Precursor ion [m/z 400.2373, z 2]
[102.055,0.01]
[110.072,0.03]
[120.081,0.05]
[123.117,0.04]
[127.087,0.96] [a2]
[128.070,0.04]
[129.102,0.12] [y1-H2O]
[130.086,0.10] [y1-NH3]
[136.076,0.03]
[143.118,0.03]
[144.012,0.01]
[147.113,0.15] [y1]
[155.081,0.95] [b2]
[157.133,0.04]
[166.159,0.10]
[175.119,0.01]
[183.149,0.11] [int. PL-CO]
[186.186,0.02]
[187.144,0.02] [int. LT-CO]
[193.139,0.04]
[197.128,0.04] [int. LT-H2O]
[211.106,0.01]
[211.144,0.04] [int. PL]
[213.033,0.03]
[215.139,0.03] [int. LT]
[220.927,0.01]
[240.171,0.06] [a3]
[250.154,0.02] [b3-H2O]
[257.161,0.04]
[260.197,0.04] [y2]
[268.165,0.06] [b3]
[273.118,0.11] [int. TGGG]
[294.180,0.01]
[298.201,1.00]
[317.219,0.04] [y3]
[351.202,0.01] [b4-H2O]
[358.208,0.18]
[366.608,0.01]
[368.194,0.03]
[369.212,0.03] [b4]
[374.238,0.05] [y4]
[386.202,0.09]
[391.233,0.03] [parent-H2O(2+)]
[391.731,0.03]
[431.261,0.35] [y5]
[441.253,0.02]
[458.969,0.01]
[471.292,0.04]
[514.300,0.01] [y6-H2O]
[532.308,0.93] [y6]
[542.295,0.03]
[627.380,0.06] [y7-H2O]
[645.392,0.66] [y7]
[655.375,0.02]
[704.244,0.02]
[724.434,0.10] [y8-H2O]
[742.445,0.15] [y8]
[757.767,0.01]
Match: GPLTGGGIK
Match confidence: 0.99
Could also be: none close
Molecular formula: C35H62N10O11 | Precursor error: +0.1 ppm | Share of listed intensity explained: 72% | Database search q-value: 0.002 | Source protein: Translation machinery-associated protein 7 (tma7, Q05AK9) | Location: 51-59 | Neutral mass: 798.460 Da

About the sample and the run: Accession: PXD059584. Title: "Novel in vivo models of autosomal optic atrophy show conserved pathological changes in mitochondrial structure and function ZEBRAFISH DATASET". Sample origin: Danio rerio. Sample conditions: material: larval heads. The proteins had been digested by trypsin. Source instrument: Q Exactive. These are deconvoluted peaks, so an ion of higher charge, the precursor included, can appear at its 1+ m/z.